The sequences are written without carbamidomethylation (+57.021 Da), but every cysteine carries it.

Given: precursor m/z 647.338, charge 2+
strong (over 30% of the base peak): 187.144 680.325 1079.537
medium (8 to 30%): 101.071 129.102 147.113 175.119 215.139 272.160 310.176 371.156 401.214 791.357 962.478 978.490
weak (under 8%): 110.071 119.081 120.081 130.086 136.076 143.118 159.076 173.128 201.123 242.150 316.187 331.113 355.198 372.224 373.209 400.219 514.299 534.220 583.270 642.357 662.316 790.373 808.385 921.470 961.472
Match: TITGLQPGTDYK
Est. probability: 0.99
Mods: none
Molecular formula: C57H92N14O20
Theoretical neutral mass: 1292.6612 Da
Bonds covered: 8 of 11
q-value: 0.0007
Protein match: Fibronectin (Fn1, P11276)
Species: Mus musculus
Precursor neutral mass: 1292.661 Da
Specificity: one end was not made by the enzyme
Explained peaks: Imm-Q 101.071 | y1-H2O 129.102 | y1-NH3 130.086 | Imm-Y 136.076 | y1 147.113 | internal-TG 159.076 | a2 187.144 | b2 215.139 | internal-LQ 242.150 | internal-ITG 272.160 | y2 310.176 | b3 316.187 | b4-H2O 355.198 | internal-PGTD 371.156 | b4 373.209 | internal-TGLQ 400.219 | internal-PGTDY 534.220 | y5 583.270 | y6-H2O 662.316 | y6 680.325 | y7-H2O 790.373 | y7-NH3 791.357 | y7 808.385 | y8 921.470 | y9-NH3 961.472 | y9 978.490 | y10 1079.537

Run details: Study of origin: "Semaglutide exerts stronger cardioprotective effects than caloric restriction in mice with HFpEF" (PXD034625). In terms of species, the sample is from Mus musculus. Aged female mice were fed a high-fat diet with angiotensin II infusion to model HFpEF, then treated with semaglutide, vehicle or pair feeding, and compared with chow controls. Left ventricle and plasma proteomes were measured. Recorded for this sample: material: blood plasma. Peptides were produced with trypsin as the protease. Fragmented by HCD.